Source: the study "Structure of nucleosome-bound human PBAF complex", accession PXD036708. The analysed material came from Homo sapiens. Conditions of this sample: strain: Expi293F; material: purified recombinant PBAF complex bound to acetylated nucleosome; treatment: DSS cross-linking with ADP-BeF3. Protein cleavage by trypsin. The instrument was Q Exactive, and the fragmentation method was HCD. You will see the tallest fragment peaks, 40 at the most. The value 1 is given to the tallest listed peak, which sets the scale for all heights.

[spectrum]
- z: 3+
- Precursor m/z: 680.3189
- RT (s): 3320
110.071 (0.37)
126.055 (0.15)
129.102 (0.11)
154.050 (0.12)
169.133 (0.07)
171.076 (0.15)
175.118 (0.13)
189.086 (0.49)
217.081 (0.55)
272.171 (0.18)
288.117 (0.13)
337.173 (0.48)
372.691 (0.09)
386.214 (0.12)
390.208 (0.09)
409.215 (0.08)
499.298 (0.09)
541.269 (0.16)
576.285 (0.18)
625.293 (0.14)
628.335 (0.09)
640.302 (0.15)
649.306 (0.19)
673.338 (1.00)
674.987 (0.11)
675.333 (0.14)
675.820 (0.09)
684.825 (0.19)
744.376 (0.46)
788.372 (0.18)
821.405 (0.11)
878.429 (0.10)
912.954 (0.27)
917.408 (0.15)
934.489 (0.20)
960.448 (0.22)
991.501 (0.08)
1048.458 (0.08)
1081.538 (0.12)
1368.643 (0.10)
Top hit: IKDYEGATLMEC[Carbamidomethyl]ELNPR
Probability: 99%
PTMs: carbamidomethylation on C12
Error: -7.4 ppm
Explained intensity: 17%
Bonds covered: 10 of 16
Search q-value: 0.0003
Protein: Histone acetyltransferase KAT2A (KAT2A, Q92830)
Order taken from the database: I1-E5, G6-T8
Peak labels: 649.306 (b5) | 788.372 (y6) | 272.171 (y2) | 917.408 (y7) | 175.118 (y1) | 386.214 (y3) | 878.429 (b8) | 499.298 (y4) | 628.335 (y5) | 1048.458 (y8) | 991.501 (b9)